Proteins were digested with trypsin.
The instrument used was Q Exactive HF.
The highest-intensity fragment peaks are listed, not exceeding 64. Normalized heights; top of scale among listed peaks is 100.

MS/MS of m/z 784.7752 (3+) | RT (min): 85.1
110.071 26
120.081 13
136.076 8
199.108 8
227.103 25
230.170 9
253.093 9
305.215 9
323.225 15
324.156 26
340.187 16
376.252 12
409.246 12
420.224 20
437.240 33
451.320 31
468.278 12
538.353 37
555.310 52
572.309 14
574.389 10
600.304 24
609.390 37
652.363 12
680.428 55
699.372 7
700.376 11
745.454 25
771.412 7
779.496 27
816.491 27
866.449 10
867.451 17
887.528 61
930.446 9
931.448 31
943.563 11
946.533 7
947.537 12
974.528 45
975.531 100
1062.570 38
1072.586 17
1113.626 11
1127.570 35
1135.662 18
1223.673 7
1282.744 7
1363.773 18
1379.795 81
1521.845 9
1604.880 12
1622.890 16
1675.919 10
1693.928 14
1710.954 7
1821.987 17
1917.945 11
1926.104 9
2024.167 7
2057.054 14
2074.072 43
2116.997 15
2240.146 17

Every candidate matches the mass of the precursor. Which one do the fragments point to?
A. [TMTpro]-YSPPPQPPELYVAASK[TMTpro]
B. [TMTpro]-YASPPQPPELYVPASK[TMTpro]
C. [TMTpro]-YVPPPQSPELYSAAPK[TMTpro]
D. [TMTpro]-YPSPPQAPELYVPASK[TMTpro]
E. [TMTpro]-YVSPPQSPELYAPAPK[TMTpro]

[TMTpro]-YSPPPQPPELYVAASK[TMTpro], option A.

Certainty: 99%
Peak annotations: immonium Y at 136.076, whole tag at 305.215, int. PPE at 324.156, int. PEL at 340.187, int. PPPQ at 420.224, int. PPEL at 437.240, y1 at 451.320, b1 at 468.278, y2 at 538.353, b2 at 555.310, int. PPELY at 600.304, y3 at 609.390, b3 at 652.363, y4 at 680.428, int. PPELYV at 699.372, y5 at 779.496, a6 at 946.533, b6 at 974.528